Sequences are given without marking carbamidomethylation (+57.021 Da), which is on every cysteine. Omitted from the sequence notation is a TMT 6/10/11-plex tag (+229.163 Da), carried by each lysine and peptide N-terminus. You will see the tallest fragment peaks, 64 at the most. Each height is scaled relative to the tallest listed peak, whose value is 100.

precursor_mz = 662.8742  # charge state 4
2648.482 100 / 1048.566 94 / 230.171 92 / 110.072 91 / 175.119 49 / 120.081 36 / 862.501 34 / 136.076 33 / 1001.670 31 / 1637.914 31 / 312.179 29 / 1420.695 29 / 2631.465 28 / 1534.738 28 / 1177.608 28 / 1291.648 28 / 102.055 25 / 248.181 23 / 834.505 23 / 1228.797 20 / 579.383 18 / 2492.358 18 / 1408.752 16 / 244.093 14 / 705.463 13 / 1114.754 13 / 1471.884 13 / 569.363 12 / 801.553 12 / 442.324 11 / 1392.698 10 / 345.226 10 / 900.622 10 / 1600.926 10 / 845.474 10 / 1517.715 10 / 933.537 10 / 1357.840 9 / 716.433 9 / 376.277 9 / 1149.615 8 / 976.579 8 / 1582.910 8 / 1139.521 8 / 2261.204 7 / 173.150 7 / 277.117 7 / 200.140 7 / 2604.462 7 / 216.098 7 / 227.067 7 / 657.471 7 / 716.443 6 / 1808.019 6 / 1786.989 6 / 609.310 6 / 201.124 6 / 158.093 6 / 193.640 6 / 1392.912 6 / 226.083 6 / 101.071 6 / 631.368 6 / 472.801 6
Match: RVTFEADENENITVVKGIR
How sure: near certain, 99%
Modified residues: only the fixed ones | Formula: C110[13C]8H196N30[15N]2O36 | Matched intensity: 66% | Taxon: Homo sapiens | Order not shown by the fragments: V2-E5, V15-K16, G17-I18
Fragment assignments:
y1 +R: 175.119
y3 +GI: 345.226
y5 +VK: 801.553
y6 +V: 900.622
y7 +T: 1001.670
y8 +I: 1114.754
y9 +N: 1228.797
y10 +E: 1357.840
y11 +N: 1471.884
y12 +E: 1600.926
y14 +AD: 1786.989
b1^2 +R: 193.640
b5: 862.501
b6 +A: 933.537
b7 +D: 1048.566
b8 +E: 1177.608
b9 +N: 1291.648
b10 +E: 1420.695
b11 +N: 1534.738
y1-17: 158.093
y12-18: 1582.910
b3-17: 569.363
b4-17: 716.433
b5-17: 845.474
b11-17: 1517.715
a5: 834.505
a8: 1149.615
a10: 1392.698
precursor: 2648.482
VT internal: 201.124
EN-28 internal: 216.098
EN-18 internal: 226.083
EN internal: 244.093
FE internal: 277.117
immonium E: 102.055
immonium F: 120.081
intact tag: 230.171

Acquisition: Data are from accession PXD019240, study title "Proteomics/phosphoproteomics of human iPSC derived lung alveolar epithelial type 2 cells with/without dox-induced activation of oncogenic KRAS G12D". Origin (species): Homo sapiens. The sample: strain: iPSC line with NKX2-1 GFP and SFTPC tdTomato reporters; material: iPSC-derived alveolar epithelial type 2 cells; genotype: doxycycline-inducible KRAS G12D in AAVS1; extract: whole proteome; tmt mix: doxycycline vs vehicle. Protease: trypsin. The data come from Q Exactive HF-X. Peaks come from MaxQuant's processed lists, in which most multiply charged fragments are given as 1+.